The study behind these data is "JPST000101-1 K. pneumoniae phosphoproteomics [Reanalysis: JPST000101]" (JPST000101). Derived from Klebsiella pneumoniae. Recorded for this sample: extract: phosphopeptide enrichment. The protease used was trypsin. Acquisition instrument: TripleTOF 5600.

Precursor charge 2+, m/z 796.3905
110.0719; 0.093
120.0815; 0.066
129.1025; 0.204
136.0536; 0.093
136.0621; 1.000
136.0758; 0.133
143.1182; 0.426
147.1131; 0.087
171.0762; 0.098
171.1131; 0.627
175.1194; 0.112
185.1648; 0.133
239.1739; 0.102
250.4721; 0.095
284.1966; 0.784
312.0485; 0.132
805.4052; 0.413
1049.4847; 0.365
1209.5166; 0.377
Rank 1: AVIVC(+57.02)DEPSTMELK (90%)
Chemical formula: C67H114N16O24S2 | Calculated mass: 1590.7633 Da | Error: +2.0 ppm | Bond coverage: 5 of 13 | Protein match: Glucosamine-6-phosphate deaminase (nagB, A6T6C1) | Position in protein: 235-248 | Measured neutral mass: 1590.766 Da | Residues whose order the peaks leave open: A1-V2, D6-L13
Labelled peaks:
| m/z | ion |
|---|---|
| 147.1131 | y(1) |
| 1049.4847 | y(9) |
| 1209.5166 | y(10) |
| 171.1131 | b(2) |
| 284.1966 | b(3) |
| 129.1025 | y(1)-H2O |
| 143.1182 | a(2) |